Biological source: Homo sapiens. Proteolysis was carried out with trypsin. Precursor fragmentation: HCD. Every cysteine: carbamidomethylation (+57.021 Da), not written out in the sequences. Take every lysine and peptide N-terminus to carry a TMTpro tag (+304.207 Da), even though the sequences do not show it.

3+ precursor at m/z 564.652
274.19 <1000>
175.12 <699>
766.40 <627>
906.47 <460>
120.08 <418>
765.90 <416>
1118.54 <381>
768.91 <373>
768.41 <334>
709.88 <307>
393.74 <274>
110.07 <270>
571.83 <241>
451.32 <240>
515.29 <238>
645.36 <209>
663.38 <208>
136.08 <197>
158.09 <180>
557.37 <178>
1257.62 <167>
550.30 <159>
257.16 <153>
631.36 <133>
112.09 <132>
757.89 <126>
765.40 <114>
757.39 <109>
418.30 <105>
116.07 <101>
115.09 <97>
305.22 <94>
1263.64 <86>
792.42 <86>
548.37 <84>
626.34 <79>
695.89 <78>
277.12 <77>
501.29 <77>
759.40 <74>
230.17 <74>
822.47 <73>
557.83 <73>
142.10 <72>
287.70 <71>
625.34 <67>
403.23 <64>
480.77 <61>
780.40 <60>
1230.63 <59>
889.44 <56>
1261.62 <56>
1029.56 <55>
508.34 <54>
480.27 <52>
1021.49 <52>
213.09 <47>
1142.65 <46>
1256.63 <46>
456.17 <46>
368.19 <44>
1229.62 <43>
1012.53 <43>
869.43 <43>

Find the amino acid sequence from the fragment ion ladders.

The 3+ precursor at m/z 564.652 corresponds to a neutral mass of 1690.934 Da.

From a start of water plus a proton (19.018), the y ions read from the C-terminal end:
y1 175.12: +156.10 = R
y2 274.19: +99.07 = V
y3 403.23: +129.04 = E
y4 550.30: +147.07 = F
y5 663.38: +113.08 = L/I
y6 792.42: +129.04 = E
y7 906.47: +114.05 = N
y8 1021.49: +115.02 = D
y9 1118.54: +97.05 = P
Intact peptide (MH+) less the final y ion: 573.40 = a gap that may be L/I + R, after taking off the terminal +304.21 (this step gives no order)

Series: b; read from: N-terminus; start: a proton (1.007):
b1 418.30: +417.29 = L/I with the terminal +304.21
b ion 1029.56: +611.26 = an open gap
b ion 1142.65: +113.09 = L/I

Between the cleavages of b 418.30 and y 1118.54, by the precursor mass: 156.11 = R

Match = IRPDNELFEVR, mass (calc.) = 1690.933 Da. Note that the steps do not separate L from I.

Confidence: near certain
Peak annotations:
y(2)	274.19
y(1)	175.12
y(7)	906.47
immonium F	120.08
y(9)	1118.54
b(9)^2	709.88
b(4)^2	393.74
b(7)^2	571.83
b(6)^2	515.29
b(8)^2	645.36
y(5)	663.38
y(1)-NH3	158.09
b(2)-NH3	557.37
y(10)-NH3	1257.62
y(4)	550.30
y(2)-NH3	257.16
immonium R-NH3	112.09
b(1)	418.30
whole tag	305.22
y(6)	792.42
internal FE	277.12
b(2)^2	287.70
y(3)	403.23
y(7)-NH3	889.44
b(6)	1029.56
y(8)	1021.49
internal PD	213.09
b(7)	1142.65
y(10)-H2O	1256.63
internal PDNE	456.17
b(6)-NH3	1012.53